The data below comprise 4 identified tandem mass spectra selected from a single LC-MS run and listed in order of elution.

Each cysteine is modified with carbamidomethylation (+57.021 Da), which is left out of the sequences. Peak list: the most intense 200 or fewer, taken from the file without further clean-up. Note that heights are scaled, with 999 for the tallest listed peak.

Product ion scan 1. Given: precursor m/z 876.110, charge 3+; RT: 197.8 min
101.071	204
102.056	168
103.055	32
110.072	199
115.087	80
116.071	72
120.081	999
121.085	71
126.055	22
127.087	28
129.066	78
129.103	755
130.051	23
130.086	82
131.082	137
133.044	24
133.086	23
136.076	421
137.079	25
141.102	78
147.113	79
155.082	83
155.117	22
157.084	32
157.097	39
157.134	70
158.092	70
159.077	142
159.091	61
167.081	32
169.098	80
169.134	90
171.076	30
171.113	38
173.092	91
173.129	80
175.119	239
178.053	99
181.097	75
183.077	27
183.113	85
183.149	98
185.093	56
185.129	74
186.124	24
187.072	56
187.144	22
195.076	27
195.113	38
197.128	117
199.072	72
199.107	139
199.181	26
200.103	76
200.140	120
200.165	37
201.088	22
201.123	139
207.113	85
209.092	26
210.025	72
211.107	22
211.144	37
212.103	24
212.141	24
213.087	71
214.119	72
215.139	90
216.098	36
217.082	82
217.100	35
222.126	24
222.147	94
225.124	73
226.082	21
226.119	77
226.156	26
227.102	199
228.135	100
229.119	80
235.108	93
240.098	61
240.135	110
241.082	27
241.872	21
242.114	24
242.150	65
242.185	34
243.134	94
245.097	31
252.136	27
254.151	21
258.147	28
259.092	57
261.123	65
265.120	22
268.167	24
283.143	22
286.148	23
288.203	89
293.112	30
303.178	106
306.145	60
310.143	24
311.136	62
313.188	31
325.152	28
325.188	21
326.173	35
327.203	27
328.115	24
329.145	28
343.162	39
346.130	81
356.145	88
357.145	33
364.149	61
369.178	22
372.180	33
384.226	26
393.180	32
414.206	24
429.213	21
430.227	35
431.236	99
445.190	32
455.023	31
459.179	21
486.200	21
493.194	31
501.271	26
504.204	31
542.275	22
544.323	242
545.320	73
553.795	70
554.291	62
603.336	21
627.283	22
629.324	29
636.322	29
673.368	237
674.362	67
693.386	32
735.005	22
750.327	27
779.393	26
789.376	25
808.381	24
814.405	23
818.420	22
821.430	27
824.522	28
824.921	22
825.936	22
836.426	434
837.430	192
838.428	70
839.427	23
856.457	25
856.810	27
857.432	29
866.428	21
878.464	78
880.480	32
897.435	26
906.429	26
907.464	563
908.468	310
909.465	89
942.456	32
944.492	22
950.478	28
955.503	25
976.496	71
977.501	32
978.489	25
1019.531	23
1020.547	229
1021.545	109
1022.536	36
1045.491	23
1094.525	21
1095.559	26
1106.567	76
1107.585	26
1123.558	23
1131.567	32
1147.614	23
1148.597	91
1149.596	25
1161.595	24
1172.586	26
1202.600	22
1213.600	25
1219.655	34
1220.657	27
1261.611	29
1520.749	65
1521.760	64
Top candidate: SAFSEEVNIKTAEAQLAYELQGAR picked at isotope +1 (prob. 85%) or something unlisted (prob. 15%)
Calculated monoisotopic mass: 2624.3082 Da; Cleavages seen: 14 of 23
Fragment matches: 101.071 -> Imm-Q; 102.056 -> Imm-E; 120.081 -> Imm-F; 121.085 -> Imm-F isotope; 131.082 -> a_2; 136.076 -> Imm-Y; 137.079 -> Imm-Y isotope; 158.092 -> y_1-NH3; 159.077 -> b_2; 175.119 -> y_1; 286.148 -> y_3-NH3; 303.178 -> y_3; 306.145 -> b_3; 311.136 -> internal EAQ-H2O; 313.188 -> internal AQL; 325.152 -> internal EVN-H2O; 327.203 -> internal VNI; 329.145 -> internal EAQ; 343.162 -> internal EVN; 364.149 -> internal FSE; 384.226 -> internal AQLA; 393.180 -> b_4; 414.206 -> y_4-NH3; 430.227 -> internal KTAE; 431.236 -> y_4; 445.190 -> internal SEEV; 493.194 -> internal FSEE; 504.204 -> b_5-H2O; 544.323 -> y_5; 673.368 -> y_6; 750.327 -> b_7; 818.420 -> y_7-H2O; 836.426 -> y_7; 837.430 -> y_7 isotope; 838.428 -> y_7 2nd isotope; 839.427 -> y_7 3rd isotope; 907.464 -> y_8; 908.468 -> y_8 isotope; 909.465 -> y_8 2nd isotope; 1020.547 -> y_9; 1021.545 -> y_9 isotope; 1148.597 -> y_10; 1149.596 -> y_10 isotope; 1219.655 -> y_11; 1220.657 -> y_11 isotope

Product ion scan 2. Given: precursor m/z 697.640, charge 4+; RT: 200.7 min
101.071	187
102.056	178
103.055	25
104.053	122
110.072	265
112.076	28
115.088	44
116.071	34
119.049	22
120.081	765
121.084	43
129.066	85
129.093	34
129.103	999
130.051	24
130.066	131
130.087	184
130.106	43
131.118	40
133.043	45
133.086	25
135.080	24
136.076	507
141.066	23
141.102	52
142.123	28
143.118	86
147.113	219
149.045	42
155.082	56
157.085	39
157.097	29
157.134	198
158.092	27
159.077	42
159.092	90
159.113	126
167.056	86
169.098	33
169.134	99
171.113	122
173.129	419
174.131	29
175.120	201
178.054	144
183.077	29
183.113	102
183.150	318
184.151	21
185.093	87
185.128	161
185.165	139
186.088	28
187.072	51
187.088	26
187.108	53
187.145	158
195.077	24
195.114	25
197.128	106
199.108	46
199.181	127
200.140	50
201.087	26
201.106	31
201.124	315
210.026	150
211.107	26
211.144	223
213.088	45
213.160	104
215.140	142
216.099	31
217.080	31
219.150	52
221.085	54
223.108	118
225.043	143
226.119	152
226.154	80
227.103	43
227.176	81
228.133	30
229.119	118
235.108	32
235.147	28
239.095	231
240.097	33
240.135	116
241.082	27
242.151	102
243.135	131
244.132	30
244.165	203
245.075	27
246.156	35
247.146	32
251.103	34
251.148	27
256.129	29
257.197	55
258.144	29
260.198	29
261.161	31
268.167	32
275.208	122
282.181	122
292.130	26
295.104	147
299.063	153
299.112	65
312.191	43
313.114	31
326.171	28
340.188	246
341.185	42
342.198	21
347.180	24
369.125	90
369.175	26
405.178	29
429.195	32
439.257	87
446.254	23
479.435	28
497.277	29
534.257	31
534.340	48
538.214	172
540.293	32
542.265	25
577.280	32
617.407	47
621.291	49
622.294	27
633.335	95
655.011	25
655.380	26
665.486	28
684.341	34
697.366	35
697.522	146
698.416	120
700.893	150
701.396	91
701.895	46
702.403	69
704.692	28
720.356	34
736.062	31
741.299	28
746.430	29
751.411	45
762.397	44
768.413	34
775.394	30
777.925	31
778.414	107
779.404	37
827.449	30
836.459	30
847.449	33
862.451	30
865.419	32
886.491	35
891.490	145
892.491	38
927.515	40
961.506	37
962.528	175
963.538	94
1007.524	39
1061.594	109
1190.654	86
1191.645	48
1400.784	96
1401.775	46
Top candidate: ISVIQKEEFVLTPIEVAIEDMKKK (prob. 90%)
Calculated monoisotopic mass: 2786.5504 Da; Cleavages seen: 12 of 23
Fragment matches: 101.071 -> Imm-Q; 102.056 -> Imm-E; 104.053 -> Imm-M; 120.081 -> Imm-F; 121.084 -> Imm-F isotope; 129.103 -> y_1-H2O; 130.087 -> y_1-NH3; 147.113 -> y_1; 173.129 -> a_2; 174.131 -> a_2 isotope; 183.113 -> b_2-H2O; 201.124 -> b_2; 257.197 -> y_2-H2O; 275.208 -> y_2; 282.181 -> b_3-H2O; 312.191 -> internal LTP; 340.188 -> internal PIE; 429.195 -> internal AIED; 439.257 -> internal PIEV; 446.254 -> y_7++; 534.257 -> internal KEEF; 534.340 -> y_4; 700.893 -> y_12++; 701.396 -> y_12++ isotope; 701.895 -> y_12++ 2nd isotope; 702.403 -> y_12++ 3rd isotope; 751.411 -> y_13++; 778.414 -> y_6; 891.490 -> y_7; 892.491 -> y_7 isotope; 927.515 -> b_8; 962.528 -> y_8; 963.538 -> y_8 isotope; 1061.594 -> y_9; 1190.654 -> y_10; 1400.784 -> y_12

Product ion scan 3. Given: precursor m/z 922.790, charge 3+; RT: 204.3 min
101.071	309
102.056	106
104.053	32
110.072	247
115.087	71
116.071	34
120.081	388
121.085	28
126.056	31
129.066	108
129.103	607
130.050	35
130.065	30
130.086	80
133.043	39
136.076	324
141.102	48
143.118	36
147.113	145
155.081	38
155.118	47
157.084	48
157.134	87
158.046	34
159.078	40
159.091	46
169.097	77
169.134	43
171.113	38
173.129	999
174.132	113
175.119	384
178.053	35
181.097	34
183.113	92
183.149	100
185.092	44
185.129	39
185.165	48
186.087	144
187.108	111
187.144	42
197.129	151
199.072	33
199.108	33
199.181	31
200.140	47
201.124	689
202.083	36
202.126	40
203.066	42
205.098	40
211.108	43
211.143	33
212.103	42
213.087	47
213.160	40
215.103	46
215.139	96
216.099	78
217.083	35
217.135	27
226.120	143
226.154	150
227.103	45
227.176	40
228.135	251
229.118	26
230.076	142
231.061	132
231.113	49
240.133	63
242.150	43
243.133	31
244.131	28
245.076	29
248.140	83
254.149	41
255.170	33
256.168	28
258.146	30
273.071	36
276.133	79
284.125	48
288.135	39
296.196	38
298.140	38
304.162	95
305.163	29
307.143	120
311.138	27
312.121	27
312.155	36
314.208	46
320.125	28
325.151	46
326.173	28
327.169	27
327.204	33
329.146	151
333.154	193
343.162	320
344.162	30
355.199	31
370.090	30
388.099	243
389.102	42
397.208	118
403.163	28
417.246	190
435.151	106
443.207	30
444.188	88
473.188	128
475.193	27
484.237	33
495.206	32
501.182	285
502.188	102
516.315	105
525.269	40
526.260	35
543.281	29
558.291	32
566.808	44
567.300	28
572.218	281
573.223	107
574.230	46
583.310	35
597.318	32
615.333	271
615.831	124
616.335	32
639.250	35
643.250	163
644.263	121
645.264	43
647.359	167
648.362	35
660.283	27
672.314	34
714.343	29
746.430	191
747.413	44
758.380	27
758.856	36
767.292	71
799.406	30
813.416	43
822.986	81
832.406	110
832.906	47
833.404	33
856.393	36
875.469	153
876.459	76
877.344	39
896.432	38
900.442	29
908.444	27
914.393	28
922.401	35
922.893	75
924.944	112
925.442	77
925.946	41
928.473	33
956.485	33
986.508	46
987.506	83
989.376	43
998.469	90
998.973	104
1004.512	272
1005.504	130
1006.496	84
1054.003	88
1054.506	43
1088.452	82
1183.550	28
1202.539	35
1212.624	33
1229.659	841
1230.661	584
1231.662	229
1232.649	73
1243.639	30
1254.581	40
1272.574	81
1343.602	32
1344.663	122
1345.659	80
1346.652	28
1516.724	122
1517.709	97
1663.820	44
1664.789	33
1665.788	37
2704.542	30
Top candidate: SLLNDVQFGQFGDDPKEEVMVLER picked at isotope +1 (prob. 90%)
Calculated monoisotopic mass: 2764.3378 Da; Cleavages seen: 17 of 23
Fragment matches: 101.071 -> Imm-Q; 102.056 -> Imm-E; 104.053 -> Imm-M; 120.081 -> Imm-F; 121.085 -> Imm-F isotope; 173.129 -> a_2; 174.132 -> a_2 isotope; 175.119 -> y_1; 183.113 -> b_2-H2O; 185.092 -> internal DP-CO; 185.165 -> internal VL-CO; 186.087 -> internal GQ; 187.108 -> internal DV-CO; 199.181 -> internal LL-CO; 200.140 -> internal LN-CO; 201.124 -> b_2; 202.083 -> internal ND-CO; 202.126 -> b_2 isotope; 203.066 -> internal DD-CO; 205.098 -> internal FG; 211.108 -> internal EV-H2O; 213.087 -> internal DP; 213.160 -> internal VL; 215.103 -> internal DV; 215.139 -> internal LE-CO; 226.154 -> internal PK; 227.176 -> internal LL; 228.135 -> internal LN; 229.118 -> internal EV; 230.076 -> internal ND; 231.061 -> internal DD; 240.133 -> internal KE-H2O; 243.133 -> internal LE; 248.140 -> internal QF-CO; 258.146 -> internal KE; 276.133 -> internal QF; 296.196 -> b_3-H2O; 304.162 -> y_2; 305.163 -> y_2 isotope; 314.208 -> b_3; 320.125 -> internal FGD; 329.146 -> internal NDV; 333.154 -> internal QFG; 343.162 -> internal LND; 344.162 -> internal LND isotope; 355.199 -> internal PKE; 417.246 -> y_3; 435.151 -> internal FGDD; 516.315 -> y_4; 525.269 -> b_5-H2O; 543.281 -> b_5; 558.291 -> y_9-NH3++; 566.808 -> y_9++; 583.310 -> internal PKEEV; 615.333 -> y_10++; 615.831 -> y_10++ isotope; 616.335 -> y_10++ 2nd isotope; 647.359 -> y_5; 648.362 -> y_5 isotope; 746.430 -> y_6; 832.406 -> y_14++; 832.906 -> y_14++ isotope; 833.404 -> y_14++ 2nd isotope; 875.469 -> y_7; 896.432 -> y_15++; 900.442 -> b_8-NH3; 924.944 -> y_16++; 925.442 -> y_16++ isotope; 925.946 -> y_16++ 2nd isotope; 956.485 -> b_9-H2O; 986.508 -> y_8-H2O; 987.506 -> y_8-H2O isotope; 1004.512 -> y_8; 1054.003 -> y_18-NH3++; 1054.506 -> y_18-NH3++ isotope; 1212.624 -> y_10-NH3; 1229.659 -> y_10; 1230.661 -> y_10 isotope; 1231.662 -> y_10 2nd isotope; 1516.724 -> y_13

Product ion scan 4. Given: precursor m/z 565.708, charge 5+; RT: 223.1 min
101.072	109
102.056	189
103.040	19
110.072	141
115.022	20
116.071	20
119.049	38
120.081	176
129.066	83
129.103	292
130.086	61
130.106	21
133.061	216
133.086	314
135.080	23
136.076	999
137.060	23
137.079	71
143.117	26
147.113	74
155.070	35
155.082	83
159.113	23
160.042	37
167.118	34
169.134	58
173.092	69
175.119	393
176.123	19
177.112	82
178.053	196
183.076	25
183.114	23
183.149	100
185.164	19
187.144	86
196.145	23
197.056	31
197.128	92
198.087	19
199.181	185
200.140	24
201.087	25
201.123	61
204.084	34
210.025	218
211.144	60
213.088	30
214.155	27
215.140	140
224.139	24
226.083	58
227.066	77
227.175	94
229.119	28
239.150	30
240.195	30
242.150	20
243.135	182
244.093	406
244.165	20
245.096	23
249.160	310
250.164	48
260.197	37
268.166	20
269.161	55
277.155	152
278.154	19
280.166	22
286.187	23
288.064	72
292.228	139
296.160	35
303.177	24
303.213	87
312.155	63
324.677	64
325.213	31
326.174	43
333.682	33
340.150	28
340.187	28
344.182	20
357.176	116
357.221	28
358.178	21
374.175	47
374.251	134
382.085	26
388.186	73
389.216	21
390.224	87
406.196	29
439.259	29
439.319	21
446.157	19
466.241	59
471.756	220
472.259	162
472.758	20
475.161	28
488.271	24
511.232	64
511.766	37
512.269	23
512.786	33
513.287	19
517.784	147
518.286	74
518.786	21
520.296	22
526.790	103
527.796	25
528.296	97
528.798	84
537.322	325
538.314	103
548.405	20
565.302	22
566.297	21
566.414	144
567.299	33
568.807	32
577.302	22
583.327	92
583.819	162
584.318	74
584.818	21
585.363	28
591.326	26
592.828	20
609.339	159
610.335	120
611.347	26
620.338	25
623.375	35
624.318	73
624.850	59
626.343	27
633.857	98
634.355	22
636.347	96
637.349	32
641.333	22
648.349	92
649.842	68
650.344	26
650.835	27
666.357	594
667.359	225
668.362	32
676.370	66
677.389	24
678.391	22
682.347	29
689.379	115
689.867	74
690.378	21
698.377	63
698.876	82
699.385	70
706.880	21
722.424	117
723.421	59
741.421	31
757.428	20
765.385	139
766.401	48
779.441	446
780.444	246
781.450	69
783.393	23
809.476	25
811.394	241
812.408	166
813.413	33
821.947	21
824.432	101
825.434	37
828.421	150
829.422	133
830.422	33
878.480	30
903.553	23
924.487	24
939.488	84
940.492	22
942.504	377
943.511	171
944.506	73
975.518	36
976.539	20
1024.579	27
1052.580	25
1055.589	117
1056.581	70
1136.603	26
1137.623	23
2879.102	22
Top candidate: EALERTEKLLETIDQLYLEYAKR (prob. 90%)
Calculated monoisotopic mass: 2823.5018 Da; Cleavages seen: 10 of 22
Fragment matches: 101.072 -> Imm-Q; 102.056 -> a_1; 136.076 -> Imm-Y; 137.079 -> Imm-Y isotope; 173.092 -> a_2; 175.119 -> y_1; 176.123 -> y_1 isotope; 183.076 -> b_2-H2O; 187.144 -> internal TI-CO; 197.128 -> internal TI-H2O; 199.181 -> internal LL-CO; 200.140 -> internal AK; 201.087 -> b_2; 201.123 -> internal ID-CO; 214.155 -> internal QL-CO; 215.140 -> internal TI; 227.175 -> internal LL; 229.119 -> internal ID; 242.150 -> internal QL; 243.135 -> internal LE; 244.093 -> internal DQ; 245.096 -> internal DQ isotope; 249.160 -> internal LY-CO; 250.164 -> internal LY-CO isotope; 269.161 -> y_4++; 277.155 -> internal LY; 286.187 -> y_2-NH3; 296.160 -> b_3-H2O; 303.213 -> y_2; 324.677 -> y_5-H2O++; 326.174 -> internal LET-H2O; 333.682 -> y_5++; 344.182 -> internal LET; 357.176 -> internal IDQ; 357.221 -> y_3-NH3; 358.178 -> internal IDQ isotope; 374.251 -> y_3; 388.186 -> internal YLE-H2O; 390.224 -> y_6++; 406.196 -> internal YLE; 471.756 -> y_7++; 472.259 -> y_7++ isotope; 472.758 -> y_7++ 2nd isotope; 526.790 -> b_9-H2O++; 528.296 -> y_8++; 528.798 -> y_8++ isotope; 583.327 -> b_10-H2O++; 583.819 -> b_10-NH3++; 584.318 -> b_10-NH3++ isotope; 584.818 -> b_10-NH3++ 2nd isotope; 641.333 -> y_10-NH3++; 648.349 -> y_5-H2O; 649.842 -> y_10++; 650.344 -> y_10++ isotope; 666.357 -> y_5; 667.359 -> y_5 isotope; 668.362 -> y_5 2nd isotope; 682.347 -> b_6-H2O; 698.377 -> b_12-H2O++; 698.876 -> b_12-NH3++; 706.880 -> precursor++++; 779.441 -> y_6; 780.444 -> y_6 isotope; 781.450 -> y_6 2nd isotope; 811.394 -> b_7-H2O; 924.487 -> y_7-H2O; 939.488 -> b_8-H2O; 940.492 -> b_8-H2O isotope; 942.504 -> y_7; 943.511 -> y_7 isotope; 944.506 -> y_7 2nd isotope; 1052.580 -> b_9-H2O; 1055.589 -> y_8

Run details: This sample is of Homo sapiens origin. The study maps proteome changes in primary human peripheral blood mononuclear cells after inflammatory stimulation and after treatment of activated cells with the glucocorticoid dexamethasone. This dataset holds the nuclear protein fraction of stimulated, dexamethasone-treated cells from three donors, each split into four fractions and measured twice. Conditions of this sample: material: peripheral blood mononuclear cells; treatment: inflammatory stimulation plus dexamethasone; extract: nuclear proteins; method: Q Exactive LC-MS/MS. For digestion, trypsin was used. Fragmentation was done with HCD.